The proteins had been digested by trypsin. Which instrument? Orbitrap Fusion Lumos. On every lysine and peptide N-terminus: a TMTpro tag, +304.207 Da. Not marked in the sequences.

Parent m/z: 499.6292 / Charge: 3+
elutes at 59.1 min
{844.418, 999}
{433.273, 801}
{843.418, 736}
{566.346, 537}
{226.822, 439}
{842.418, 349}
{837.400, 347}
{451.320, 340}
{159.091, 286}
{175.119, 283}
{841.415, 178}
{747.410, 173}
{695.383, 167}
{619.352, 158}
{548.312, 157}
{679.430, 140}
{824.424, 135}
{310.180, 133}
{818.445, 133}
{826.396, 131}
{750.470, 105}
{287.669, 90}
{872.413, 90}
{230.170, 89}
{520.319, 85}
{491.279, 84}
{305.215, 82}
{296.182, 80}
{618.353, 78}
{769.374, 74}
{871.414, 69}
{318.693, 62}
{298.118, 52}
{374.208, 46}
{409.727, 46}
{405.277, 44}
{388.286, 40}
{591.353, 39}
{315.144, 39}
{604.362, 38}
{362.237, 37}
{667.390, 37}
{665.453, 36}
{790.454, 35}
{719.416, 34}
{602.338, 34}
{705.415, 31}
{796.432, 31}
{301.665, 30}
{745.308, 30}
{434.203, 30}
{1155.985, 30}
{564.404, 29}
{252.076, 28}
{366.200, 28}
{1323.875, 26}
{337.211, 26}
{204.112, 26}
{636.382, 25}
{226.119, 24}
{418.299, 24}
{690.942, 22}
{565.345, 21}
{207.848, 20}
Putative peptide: QWQAIDK (confidence 0.99)
PTMs: only the fixed ones
Calculated mass: 1495.8644 Da
Explained intensity: 34%
Observed mass: 1495.866 Da
Identified fragments:
451.320 y_1
566.346 y_2
679.430 y_3
750.470 y_4
433.273 b_1
619.352 b_2
747.410 b_3
818.445 b_4
405.277 a_1
591.353 a_2
719.416 a_3
790.454 a_4
159.091 imm W
305.215 whole tag